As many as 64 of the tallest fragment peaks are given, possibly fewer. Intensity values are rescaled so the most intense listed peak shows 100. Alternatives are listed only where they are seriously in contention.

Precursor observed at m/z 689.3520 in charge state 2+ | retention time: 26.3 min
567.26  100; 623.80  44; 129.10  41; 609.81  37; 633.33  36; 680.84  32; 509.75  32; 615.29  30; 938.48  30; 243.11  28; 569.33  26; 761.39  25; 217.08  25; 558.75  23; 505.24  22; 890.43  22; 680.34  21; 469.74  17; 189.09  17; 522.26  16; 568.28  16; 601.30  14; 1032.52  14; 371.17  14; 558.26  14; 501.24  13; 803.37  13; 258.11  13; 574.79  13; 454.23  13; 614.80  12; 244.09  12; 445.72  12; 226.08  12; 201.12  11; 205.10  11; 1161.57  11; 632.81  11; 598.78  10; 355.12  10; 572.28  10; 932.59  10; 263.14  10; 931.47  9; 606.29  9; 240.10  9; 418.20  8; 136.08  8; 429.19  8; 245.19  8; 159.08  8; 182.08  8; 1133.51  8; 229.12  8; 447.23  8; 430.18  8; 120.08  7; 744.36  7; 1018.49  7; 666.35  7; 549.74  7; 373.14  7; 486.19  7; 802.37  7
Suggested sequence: RSSSSKQEQDLL [0.99]
Molecular formula: C55H96N18O23 | Theoretical neutral mass: 1376.6896 Da | Precursor mass error: -0.1 ppm | Backbone bonds with an ion: 8 of 11 | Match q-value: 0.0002 | Protein: Myb-binding protein 1A (MYBBP1A, Q9BQG0) | Taxon: Homo sapiens | Stretches of unproven order: R1-S4
Fragment matches: int. DL-CO at 201.12, int. DL at 229.12, int. QE-H2O at 240.10, int. QD at 244.09, y2 at 245.19, int. QE at 258.11, int. EQD-H2O at 355.12, int. EQD at 373.14, b4 at 418.20, b8^2 at 445.72, b5 at 505.24, b9^2 at 509.75, b10-H2O^2 at 558.26, b10-NH3^2 at 558.75, b10^2 at 567.26, b11-H2O^2 at 614.80, b11-NH3^2 at 615.29, b11^2 at 623.80, b6 at 633.33, p-H2O^2 at 680.34, p-NH3^2 at 680.84, b7-NH3 at 744.36, b7 at 761.39, b8 at 890.43, b9 at 1018.49, b10 at 1133.51

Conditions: The material is from Homo sapiens. The sample: strain: HEK 293T; extract: chymotrypsin digest. Enzyme used for proteolysis: chymotrypsin. Spectra were acquired by HCD fragmentation; the instrument was Q Exactive.